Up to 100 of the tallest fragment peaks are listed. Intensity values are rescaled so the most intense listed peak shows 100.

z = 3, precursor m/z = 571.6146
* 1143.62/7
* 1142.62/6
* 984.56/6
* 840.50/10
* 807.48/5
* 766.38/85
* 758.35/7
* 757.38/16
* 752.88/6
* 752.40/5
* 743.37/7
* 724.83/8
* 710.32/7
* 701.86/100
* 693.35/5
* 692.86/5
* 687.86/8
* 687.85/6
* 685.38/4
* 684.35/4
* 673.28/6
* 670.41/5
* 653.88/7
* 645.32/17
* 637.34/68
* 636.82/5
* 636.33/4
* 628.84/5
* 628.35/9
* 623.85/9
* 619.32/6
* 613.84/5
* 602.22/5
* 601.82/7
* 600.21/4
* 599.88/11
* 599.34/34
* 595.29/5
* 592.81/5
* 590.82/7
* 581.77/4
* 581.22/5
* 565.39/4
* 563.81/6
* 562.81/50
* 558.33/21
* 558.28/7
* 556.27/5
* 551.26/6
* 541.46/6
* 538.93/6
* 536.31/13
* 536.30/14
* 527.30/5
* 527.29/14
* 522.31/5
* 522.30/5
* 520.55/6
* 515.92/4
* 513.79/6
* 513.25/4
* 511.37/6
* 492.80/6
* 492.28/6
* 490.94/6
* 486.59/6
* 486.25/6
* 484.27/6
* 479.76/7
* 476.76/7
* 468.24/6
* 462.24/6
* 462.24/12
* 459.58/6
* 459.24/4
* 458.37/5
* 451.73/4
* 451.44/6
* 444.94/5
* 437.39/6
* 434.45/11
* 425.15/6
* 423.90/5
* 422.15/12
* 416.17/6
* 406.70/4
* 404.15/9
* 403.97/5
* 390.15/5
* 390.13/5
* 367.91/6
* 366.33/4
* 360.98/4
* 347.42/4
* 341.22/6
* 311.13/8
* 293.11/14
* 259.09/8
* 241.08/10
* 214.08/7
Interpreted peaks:
701.86,b15(2+)
766.38,b16(2+)
637.34,b14(2+)
562.81,b13-H2O(2+)
757.38,b16-H2O(2+)
293.11,y2-H2O
536.30,b12(2+)
527.29,b12-H2O(2+)
422.15,y3-H2O
840.50,b9
311.13,y2
1143.62,b13+i
984.56,b11
1142.62,b13
484.27,b11-NH3(2+)
511.37,b4
693.35,b15-NH3(2+)
692.86,b15-H2O(2+)
565.39,b5-NH3
Possible peptides:
1) IKIRAGGSGSGSAMEEY | 0.99
Mods: none
Elemental formula: C71H117N21O26S
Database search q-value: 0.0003
Protein: Seminal vesicle secretory protein 5 (Svs5, P30933)

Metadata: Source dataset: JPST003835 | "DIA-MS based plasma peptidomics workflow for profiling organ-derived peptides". Biological source: Mus musculus. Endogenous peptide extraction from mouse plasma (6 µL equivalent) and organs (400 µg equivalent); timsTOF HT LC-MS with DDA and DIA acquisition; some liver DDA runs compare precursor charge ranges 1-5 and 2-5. Experimental condition: material: muscle; extract: endogenous peptide extract. Enzyme: none (no digestion step). The data come from timsTOF HT.